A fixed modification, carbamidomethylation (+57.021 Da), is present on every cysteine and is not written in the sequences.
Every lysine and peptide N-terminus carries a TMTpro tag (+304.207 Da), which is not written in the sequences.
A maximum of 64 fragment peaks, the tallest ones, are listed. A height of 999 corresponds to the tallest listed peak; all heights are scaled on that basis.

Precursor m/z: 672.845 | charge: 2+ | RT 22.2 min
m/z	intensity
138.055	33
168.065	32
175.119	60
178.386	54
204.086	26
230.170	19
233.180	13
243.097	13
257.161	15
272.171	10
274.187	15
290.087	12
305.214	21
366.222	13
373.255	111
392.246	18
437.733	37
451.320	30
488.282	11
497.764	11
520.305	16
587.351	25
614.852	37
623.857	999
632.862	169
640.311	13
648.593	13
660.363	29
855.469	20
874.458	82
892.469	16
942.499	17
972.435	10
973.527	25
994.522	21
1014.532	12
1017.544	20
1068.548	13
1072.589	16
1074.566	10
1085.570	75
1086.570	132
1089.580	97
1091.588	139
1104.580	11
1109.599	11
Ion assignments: y1 175.119 | y2 274.187 | y3 373.255 | y4 488.282 | y5 587.351 | b1 392.246 | b3 520.305 | b7 972.435 | y2-17 257.161 | y9-98 855.469 | b5-98 660.363 | b7-98 874.458 | b8-98 973.527 | b9-98 1072.589 | p-98^2 623.857 | cleaved tag 305.214
Match: SGAAS(ph)VDVVR - confident
Modifications: phosphorylation on S5
Matched intensity: 57%
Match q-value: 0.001
Taxon: Mus musculus
Neutral mass: 1343.675 Da
Order not shown by the fragments: G2-A3, A4-S5

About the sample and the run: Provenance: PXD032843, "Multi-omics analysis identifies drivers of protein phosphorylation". The sample under study is from Mus musculus. Sample details: strain: Collaborative Cross strains (mixed in multiplex); material: kidney; treatment: fasted 6 hours; extract: Fe-NTA phosphopeptide enrichment; multiplexed samples: male and female mice of 58 Collaborative Cross strains plus pooled reference. Digested with trypsin. The data were collected using HCD fragmentation.